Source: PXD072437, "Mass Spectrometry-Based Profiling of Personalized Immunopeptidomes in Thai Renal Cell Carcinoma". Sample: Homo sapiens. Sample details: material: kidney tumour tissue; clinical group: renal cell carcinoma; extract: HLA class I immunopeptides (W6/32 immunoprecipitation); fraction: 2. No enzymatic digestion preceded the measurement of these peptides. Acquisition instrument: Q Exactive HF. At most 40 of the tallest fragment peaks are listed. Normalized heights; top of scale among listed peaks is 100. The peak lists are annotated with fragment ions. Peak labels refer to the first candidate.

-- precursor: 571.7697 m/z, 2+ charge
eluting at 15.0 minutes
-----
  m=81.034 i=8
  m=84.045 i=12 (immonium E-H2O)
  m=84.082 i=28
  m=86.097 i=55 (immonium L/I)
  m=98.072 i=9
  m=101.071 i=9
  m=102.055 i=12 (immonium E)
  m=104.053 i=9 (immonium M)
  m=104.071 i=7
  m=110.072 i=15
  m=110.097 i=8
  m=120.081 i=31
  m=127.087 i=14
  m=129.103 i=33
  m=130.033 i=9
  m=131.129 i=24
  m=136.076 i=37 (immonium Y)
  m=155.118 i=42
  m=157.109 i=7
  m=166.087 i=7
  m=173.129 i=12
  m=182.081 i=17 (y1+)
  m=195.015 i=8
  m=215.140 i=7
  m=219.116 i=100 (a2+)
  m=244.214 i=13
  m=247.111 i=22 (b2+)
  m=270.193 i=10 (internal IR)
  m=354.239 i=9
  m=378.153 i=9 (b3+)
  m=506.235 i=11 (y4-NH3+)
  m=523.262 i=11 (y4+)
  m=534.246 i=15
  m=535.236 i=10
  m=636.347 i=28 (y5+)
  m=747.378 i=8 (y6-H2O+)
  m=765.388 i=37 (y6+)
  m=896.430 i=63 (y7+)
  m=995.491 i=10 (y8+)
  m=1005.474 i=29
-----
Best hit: M[Oxidation]VMEIRNAY (99%)
Formula: C48H79N13O15S2; Calculated mass: 1141.5260 Da; Intensity explained: 56%; Backbone bonds with an ion: 6 of 8; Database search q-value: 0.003; Taxon: Homo sapiens